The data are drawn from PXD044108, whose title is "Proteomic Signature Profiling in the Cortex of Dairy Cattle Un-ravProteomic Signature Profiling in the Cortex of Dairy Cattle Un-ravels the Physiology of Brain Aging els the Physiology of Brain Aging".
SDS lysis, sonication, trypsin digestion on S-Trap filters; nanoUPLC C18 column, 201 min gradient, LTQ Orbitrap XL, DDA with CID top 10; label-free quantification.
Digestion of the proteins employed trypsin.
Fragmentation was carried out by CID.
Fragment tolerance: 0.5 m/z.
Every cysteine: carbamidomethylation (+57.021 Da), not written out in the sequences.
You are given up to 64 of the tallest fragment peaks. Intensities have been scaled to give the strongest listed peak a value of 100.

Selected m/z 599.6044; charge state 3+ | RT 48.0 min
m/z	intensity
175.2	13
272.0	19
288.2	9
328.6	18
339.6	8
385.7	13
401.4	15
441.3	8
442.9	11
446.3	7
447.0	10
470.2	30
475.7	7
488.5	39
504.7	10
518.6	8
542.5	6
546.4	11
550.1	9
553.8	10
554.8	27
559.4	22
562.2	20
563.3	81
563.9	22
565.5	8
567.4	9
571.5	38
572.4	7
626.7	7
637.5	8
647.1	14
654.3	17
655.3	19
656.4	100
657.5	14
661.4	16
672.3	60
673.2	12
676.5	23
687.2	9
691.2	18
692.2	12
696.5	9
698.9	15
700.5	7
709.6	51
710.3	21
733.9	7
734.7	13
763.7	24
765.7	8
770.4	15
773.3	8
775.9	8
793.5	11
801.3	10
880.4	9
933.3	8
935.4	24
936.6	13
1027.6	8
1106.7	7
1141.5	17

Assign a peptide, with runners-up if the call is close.
DKDSPEPEENPASEPR
Conf.: high, 99%
Not ruled out: none

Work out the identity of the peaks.
y(6) = 656.4; y(10)^2 = 563.3; b(6) = 672.3; y(4) = 488.5; b(10)^2 = 571.5; b(14)^2 = 763.7; y(12)^2 = 676.5; y(5) = 559.4; b(12)^2 or b(6)-NH3 = 655.3; b(6)-H2O = 654.3; b(10) = 1141.5; y(7) = 770.4; y(3) = 401.4; b(13)^2 = 698.9; y(6) M+1 = 657.5; y(1) = 175.2; b(6) M+1 = 673.2; b(8)-H2O = 880.4; b(9) = 1027.6; b(4) = 446.3

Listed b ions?
b4, b6, b9, b10, b13 and b14.

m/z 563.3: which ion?
The ion at m/z 563.3 is y(10)^2, corresponding to the last 10 residues (PEENPASEPR), charge 2+.